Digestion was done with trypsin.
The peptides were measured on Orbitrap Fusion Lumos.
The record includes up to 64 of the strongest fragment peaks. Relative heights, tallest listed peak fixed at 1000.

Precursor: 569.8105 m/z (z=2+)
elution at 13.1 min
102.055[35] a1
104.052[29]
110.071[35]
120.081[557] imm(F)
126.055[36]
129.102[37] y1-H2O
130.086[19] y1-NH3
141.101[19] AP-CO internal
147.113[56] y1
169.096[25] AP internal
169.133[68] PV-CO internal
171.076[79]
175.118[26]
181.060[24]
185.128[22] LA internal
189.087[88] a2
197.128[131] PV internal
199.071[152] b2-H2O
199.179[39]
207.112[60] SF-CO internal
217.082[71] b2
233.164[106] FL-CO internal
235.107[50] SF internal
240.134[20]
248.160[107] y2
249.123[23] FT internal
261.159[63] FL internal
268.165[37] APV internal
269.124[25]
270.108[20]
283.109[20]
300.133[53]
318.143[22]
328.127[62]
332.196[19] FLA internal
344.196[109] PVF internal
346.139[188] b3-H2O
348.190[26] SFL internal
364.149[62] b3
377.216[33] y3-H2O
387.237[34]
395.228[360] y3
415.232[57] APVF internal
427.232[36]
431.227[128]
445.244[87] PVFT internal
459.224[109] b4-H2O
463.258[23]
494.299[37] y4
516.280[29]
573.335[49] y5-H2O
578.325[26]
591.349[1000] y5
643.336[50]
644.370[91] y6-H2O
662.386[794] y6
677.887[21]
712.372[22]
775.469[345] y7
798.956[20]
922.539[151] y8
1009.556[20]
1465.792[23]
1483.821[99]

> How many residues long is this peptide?
Residues: 10.

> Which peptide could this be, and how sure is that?
ESFLAPVFTK (secure, 99%)

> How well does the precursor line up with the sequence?
That is an error of -0.5 ppm, since the calculated m/z is 569.8108.

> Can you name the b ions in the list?
b2 and b3.

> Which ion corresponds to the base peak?
You are looking at y5 at m/z 591.349, which corresponds to the last 5 residues (PVFTK), charge 1+.

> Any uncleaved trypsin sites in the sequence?
None were missed.